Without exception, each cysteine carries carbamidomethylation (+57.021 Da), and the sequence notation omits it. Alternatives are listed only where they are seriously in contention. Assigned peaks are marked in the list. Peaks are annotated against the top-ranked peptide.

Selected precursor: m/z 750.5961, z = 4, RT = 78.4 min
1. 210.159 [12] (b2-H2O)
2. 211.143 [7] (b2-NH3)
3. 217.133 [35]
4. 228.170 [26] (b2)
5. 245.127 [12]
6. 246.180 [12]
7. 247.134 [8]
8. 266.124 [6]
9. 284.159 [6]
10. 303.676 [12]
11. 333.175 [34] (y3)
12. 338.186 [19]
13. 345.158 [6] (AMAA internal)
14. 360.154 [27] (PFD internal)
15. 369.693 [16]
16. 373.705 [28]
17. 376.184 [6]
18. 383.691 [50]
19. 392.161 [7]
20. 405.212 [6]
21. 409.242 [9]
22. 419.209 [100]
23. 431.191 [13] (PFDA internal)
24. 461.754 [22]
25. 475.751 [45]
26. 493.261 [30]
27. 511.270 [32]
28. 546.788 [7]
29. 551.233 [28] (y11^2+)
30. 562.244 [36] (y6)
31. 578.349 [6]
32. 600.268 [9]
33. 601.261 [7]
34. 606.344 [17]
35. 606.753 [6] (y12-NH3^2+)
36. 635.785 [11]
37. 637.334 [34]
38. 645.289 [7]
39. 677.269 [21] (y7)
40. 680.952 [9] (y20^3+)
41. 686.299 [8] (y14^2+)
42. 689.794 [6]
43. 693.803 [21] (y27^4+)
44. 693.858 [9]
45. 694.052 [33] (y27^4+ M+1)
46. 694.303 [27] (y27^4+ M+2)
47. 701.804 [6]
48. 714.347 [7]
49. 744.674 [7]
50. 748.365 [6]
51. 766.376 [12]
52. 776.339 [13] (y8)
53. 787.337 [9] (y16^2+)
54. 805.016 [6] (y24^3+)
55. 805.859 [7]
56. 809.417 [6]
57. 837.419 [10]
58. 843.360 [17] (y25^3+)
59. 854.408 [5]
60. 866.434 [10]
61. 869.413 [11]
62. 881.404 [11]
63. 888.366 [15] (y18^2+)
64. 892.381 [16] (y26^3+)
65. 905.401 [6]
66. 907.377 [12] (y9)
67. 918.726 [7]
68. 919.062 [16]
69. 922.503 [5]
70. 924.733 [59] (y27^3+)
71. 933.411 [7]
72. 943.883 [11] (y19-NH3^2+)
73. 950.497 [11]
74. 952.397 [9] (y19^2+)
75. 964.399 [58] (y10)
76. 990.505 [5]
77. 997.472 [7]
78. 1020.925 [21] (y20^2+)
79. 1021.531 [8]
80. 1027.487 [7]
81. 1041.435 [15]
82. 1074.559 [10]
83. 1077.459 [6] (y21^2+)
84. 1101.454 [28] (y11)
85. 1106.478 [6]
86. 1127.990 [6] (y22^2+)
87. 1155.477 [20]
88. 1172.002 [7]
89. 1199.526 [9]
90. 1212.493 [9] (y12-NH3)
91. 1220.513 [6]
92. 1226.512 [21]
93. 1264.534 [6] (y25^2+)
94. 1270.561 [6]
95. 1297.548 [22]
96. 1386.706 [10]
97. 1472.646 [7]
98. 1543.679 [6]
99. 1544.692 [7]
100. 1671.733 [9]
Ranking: {"KVPFDASTLHQSDAMAAQHGMVDGGDGEK": 0.99}
Mods: none | Formula: C125H195N37O45S2 | Calculated mass: 2998.3549 Da | Intensity explained: 40% | Bond coverage: 18 of 28 | Species: Sparus aurata | Measured neutral mass: 2998.355 Da

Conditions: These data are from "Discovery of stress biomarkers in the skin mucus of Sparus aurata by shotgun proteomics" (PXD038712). Sampled organism(s): Sparus aurata. Sample conditions: material: skin mucus; treatment: hypoxia. Cleaved with trypsin. Which instrument? Q Exactive.